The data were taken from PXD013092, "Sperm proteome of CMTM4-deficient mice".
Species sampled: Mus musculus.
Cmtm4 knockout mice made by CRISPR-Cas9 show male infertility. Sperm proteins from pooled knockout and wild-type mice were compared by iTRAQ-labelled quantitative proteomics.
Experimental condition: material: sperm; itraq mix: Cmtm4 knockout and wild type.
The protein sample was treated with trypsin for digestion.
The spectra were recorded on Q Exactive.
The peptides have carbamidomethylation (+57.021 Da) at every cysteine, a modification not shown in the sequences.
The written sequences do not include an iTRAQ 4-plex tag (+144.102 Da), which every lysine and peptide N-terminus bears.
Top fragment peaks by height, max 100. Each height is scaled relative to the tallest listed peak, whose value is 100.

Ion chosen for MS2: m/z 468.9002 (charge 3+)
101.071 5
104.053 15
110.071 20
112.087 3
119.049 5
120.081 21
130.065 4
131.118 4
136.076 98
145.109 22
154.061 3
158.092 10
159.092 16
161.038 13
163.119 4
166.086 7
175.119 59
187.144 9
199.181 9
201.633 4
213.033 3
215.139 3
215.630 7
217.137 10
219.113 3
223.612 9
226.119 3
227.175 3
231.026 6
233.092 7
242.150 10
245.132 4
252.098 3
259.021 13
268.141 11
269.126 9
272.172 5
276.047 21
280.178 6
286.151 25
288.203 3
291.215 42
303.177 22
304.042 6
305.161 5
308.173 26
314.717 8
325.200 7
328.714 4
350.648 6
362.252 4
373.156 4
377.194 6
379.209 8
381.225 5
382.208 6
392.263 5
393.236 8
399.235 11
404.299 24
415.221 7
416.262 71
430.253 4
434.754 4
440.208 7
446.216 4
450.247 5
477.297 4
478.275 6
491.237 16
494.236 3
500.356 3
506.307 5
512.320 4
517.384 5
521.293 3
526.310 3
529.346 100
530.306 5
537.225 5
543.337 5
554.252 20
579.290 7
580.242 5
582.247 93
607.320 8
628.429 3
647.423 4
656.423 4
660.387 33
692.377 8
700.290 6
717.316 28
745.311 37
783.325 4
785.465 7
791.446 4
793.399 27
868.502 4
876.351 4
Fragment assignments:
| m/z | ion |
|---|---|
| 175.119 | y1+ |
| 303.177 | y2+ |
| 416.262 | y3+ |
| 529.346 | y4+ |
| 660.387 | y5+ |
| 308.173 | b1+ |
| 582.247 | b3+ |
| 745.311 | b4+ |
| 876.351 | b5+ |
| 158.092 | y1-NH3+ |
| 286.151 | y2-NH3+ |
| 399.235 | y3-NH3+ |
| 512.320 | y4-NH3+ |
| 280.178 | a1+ |
| 440.208 | a2+ |
| 554.252 | a3+ |
| 717.316 | a4+ |
| 199.181 | internal IL-CO |
| 217.137 | internal MI-CO |
| 227.175 | internal IL |
| 242.150 | internal LQ |
| 245.132 | internal MI |
| 101.071 | imm(Q) |
| 104.053 | imm(M) |
| 112.087 | imm(R-NH3) |
| 136.076 | imm(Y) |
| 145.109 | tag ion |
Proposed sequence: YCNYMILQR [firm]
Chemical formula: C59[13C]3H97N16[15N]O16S2
Monoisotopic mass: 1403.6812 Da
Precursor error: -1.7 ppm
Share of listed intensity explained: 58%
Protein match: Probable inactive ribonuclease-like protein 12 (Rnase12, Q5GAM8)
Residues: 43-51
Species: Mus musculus
Measured neutral mass: 1403.679 Da